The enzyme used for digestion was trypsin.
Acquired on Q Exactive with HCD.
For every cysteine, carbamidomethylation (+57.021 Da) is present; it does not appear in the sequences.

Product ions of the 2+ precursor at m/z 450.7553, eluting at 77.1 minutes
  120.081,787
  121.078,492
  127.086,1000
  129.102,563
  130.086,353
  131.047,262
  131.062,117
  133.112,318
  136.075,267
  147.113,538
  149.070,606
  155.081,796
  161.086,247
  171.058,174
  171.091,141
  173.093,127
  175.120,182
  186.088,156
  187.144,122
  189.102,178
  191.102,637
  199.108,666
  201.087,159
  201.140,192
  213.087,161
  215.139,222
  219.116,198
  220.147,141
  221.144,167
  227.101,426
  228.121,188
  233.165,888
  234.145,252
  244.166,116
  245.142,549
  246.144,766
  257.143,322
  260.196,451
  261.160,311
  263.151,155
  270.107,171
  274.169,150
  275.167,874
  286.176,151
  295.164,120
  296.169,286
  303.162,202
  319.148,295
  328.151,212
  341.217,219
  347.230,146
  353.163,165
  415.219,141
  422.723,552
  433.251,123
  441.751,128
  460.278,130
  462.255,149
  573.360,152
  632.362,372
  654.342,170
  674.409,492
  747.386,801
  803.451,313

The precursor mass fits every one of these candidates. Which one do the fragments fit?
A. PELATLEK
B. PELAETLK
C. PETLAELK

C; PETLAELK. b and y ions with a match: 4 for A, 5 for B and 8 for C.

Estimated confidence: near certain, 99%
Annotation:
| m/z | ion |
|---|---|
| 199.11 | a2 |
| 129.10 | y1-H2O |
| 147.11 | y1 |
| 674.41 | y6 |
| 260.20 | y2 |
| 227.10 | b2 |
| 130.09 | y1-NH3 |
| 803.45 | y7 |
| 328.15 | b3 |
| 573.36 | y5 |
| 460.28 | y4 |
| 441.75 | prec-H2O^2+ |